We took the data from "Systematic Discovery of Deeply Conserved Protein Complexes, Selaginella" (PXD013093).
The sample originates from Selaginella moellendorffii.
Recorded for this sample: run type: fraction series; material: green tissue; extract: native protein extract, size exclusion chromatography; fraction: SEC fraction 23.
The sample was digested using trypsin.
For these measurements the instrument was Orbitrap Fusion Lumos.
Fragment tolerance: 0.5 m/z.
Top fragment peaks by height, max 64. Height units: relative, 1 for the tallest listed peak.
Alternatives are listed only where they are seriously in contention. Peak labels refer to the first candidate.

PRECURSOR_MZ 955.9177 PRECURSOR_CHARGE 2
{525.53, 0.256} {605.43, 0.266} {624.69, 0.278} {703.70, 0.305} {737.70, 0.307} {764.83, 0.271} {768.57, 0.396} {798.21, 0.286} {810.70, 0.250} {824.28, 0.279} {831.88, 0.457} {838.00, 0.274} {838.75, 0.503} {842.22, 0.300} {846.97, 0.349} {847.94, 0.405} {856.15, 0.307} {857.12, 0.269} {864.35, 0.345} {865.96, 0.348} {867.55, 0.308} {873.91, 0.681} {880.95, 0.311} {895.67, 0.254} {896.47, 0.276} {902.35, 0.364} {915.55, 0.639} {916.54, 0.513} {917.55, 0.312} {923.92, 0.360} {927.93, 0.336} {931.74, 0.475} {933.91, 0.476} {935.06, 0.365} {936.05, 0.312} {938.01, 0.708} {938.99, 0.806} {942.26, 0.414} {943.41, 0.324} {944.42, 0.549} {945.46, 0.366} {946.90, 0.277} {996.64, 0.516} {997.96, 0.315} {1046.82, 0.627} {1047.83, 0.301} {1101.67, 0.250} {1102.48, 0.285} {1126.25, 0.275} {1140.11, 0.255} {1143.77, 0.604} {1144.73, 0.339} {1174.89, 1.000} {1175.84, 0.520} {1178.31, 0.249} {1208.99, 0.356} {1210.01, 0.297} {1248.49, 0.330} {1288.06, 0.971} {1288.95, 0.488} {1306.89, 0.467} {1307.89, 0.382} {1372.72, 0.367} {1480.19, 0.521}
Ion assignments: no ion series assigned
Best hit: no confident match